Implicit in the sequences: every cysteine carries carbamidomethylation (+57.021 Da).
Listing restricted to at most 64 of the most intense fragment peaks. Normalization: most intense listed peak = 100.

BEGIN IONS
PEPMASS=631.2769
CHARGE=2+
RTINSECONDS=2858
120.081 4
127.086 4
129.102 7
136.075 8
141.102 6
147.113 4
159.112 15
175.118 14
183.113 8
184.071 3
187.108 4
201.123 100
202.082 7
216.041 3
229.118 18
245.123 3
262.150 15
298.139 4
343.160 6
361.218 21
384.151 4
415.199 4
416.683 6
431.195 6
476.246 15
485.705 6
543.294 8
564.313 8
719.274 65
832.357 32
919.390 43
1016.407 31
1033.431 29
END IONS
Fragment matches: 175.12 -> y(1), 262.15 -> y(2), 361.22 -> y(3), 476.25 -> y(4), 719.27 -> y(5), 832.36 -> y(6), 416.68 -> y(6)++, 919.39 -> y(7), 1033.43 -> y(8), 229.12 -> b(2), 343.16 -> b(3), 245.12 -> y(2)-NH3, 1016.41 -> y(8)-NH3, 201.12 -> a(2), 159.11 -> VS-CO internal, 184.07 -> NS-H2O internal, 187.11 -> VS internal, 202.08 -> NS internal, 136.08 -> Y immonium, 216.04 -> Y(ph) immonium
Match: DINSLY[+79.9663]DVSR
Estimated probability: 0.99
Chemical formula: C50H81N14O22P
Theoretical neutral mass: 1260.5387 Da
Precursor error: +0.4 ppm
Intensity explained: 86%
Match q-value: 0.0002
Source protein: 1-phosphatidylinositol 4,5-bisphosphate phosphodiesterase gamma-2 (PLCG2, P16885)
Residues: 748-757

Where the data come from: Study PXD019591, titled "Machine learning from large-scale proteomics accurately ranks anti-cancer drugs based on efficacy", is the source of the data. Organism: Homo sapiens. Experimental condition: material: cancer cell line. The digesting enzyme was trypsin. MS instrument: Q Exactive Plus.